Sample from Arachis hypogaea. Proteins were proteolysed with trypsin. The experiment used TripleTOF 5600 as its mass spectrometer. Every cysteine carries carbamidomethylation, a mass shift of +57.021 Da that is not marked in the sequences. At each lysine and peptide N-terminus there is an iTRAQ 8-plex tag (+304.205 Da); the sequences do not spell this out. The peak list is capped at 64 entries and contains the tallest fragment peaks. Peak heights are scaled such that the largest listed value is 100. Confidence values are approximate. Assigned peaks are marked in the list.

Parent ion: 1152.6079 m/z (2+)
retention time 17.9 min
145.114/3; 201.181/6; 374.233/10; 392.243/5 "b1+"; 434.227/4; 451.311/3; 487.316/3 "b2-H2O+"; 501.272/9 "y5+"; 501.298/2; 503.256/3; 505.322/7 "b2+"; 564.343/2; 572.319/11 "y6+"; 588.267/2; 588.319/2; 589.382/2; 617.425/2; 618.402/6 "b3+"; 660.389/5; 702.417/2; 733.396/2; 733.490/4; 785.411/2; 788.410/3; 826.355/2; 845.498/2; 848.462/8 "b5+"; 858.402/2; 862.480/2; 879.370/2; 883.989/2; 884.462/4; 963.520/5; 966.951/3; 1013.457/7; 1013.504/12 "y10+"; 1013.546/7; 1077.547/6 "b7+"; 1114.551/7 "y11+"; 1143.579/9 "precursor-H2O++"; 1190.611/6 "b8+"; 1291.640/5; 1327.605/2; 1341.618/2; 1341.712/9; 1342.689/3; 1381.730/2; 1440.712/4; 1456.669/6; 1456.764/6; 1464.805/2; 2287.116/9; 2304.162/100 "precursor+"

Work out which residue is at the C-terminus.
R (arginine).

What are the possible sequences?
SIIDDDNITPQSEAPGATR - 99%